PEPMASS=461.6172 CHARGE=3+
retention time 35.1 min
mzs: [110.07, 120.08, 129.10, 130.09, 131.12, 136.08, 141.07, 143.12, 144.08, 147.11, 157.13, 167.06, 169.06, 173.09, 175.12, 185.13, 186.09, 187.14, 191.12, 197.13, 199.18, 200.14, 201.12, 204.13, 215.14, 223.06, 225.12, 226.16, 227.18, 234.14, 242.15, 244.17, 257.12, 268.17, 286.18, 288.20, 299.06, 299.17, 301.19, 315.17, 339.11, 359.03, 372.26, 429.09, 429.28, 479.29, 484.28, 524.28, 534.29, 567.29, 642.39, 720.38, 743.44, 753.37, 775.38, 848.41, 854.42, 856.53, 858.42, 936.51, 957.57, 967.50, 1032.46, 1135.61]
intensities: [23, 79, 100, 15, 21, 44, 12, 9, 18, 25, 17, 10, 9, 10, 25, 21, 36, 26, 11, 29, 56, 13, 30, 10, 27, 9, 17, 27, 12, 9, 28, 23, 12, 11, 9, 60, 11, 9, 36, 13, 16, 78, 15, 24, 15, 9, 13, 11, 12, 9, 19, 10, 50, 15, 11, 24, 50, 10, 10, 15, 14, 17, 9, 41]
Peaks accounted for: {"y1-H2O": 129.10, "y6": 743.44, "b2": 242.15, "y2-H2O": 226.16, "y1": 147.11, "y2": 244.17, "y5": 642.39, "b2-NH3": 225.12, "y3": 429.28, "y1-NH3": 130.09, "y8": 957.57, "y8(2+)": 479.29}
Ranking:
#1 LQLATITNVK[Carbamidomethyl]PK [likely]

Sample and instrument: Taxonomy: Candida albicans. The study develops mass spectrometry and bioinformatics pipelines to detect low-level amino acid misincorporation across the Candida albicans proteome. It compares a wild-type strain with an engineered strain that misincorporates leucine at high levels at CUG codons. Each lysate was split into 8 gel fractions, and the fractions were reinjected using exclusion lists. Recorded for this sample: strain: T0; genotype: wild type; material: cells; medium: YPD; time: exponential phase (OD 1.0-1.5). The digest was prepared with trypsin. The mass spectrometer was Q Exactive.